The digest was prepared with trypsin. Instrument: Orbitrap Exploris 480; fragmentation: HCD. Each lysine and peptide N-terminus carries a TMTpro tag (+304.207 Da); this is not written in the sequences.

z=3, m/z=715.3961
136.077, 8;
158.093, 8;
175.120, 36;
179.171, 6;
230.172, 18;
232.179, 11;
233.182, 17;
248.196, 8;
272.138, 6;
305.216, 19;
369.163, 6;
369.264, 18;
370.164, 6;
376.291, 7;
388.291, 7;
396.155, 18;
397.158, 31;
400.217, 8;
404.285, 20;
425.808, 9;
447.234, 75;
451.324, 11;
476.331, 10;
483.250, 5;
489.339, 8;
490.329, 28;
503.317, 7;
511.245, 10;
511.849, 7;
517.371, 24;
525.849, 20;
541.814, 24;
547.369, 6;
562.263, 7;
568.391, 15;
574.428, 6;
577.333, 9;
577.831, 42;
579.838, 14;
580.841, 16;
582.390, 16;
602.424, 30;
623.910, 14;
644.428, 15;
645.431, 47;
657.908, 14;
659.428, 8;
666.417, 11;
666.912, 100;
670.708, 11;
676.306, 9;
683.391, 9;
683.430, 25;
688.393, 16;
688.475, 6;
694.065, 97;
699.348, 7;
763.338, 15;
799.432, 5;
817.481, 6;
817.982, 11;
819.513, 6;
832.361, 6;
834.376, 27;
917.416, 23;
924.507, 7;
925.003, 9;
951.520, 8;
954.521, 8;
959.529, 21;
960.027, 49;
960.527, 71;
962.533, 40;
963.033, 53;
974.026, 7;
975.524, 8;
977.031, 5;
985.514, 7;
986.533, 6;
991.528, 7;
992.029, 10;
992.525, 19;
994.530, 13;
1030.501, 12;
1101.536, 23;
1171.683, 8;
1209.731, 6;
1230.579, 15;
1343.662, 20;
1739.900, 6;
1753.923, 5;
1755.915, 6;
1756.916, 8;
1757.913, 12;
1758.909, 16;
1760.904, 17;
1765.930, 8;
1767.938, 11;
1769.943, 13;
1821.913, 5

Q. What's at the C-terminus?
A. R, arginine.

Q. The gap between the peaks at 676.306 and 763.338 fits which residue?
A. gap=87.032; residue=serine (S); residue mass=87.032

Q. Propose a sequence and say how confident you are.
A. KLEALM(+15.99)ASNDSANR
Assignment confidence: 99%
Alternatives: nothing close

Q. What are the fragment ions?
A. 175.120 y1+, 447.234 y4+, 562.263 y5+, 676.306 y6+, 763.338 y7+, 834.376 y8+, 369.264 b1++, 425.808 b2++, 490.329 b3++, 525.849 b4++, 582.390 b5++, 158.093 y1-NH3+, 272.138 y2-NH3+, 917.416 y9-CH4SO+, 1030.501 y10-CH4SO+, 1101.536 y11-CH4SO+, 1230.579 y12-CH4SO+, 1343.662 y13-CH4SO+, 977.031 b13-NH3++, 694.065 precursor-CH4SO+++, 305.216 intact tag

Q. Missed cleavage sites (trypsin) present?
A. 1 altogether: after K1.